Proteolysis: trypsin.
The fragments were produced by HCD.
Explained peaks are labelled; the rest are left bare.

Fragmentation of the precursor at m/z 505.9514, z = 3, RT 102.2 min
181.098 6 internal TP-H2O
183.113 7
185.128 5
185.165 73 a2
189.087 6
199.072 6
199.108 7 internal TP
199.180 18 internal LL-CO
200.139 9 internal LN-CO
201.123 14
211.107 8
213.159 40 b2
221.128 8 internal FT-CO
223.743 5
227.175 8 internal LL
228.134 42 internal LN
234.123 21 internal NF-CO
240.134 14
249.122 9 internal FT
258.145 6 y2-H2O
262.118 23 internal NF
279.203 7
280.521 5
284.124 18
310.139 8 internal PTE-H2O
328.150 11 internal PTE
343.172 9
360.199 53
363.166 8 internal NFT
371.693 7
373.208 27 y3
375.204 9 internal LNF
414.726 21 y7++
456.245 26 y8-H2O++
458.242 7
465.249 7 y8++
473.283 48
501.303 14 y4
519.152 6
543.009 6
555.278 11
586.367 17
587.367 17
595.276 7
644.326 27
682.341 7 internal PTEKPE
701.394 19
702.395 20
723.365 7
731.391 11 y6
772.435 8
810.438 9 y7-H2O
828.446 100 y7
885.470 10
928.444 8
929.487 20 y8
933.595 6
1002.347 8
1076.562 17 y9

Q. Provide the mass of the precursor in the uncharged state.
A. 1514.832 Da = 3 × (m/z − 1.00728).

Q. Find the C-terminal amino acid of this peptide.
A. Lysine (K)

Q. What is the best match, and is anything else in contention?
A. VLLNFTPTEKPEK (99%)
Probably mixed in: DTDKIAPADLINAR, 3+, precursor 504.94. Ions: y3 360.199; y4 473.283; y5 586.367; b6 644.326; y6 701.394; y7 772.435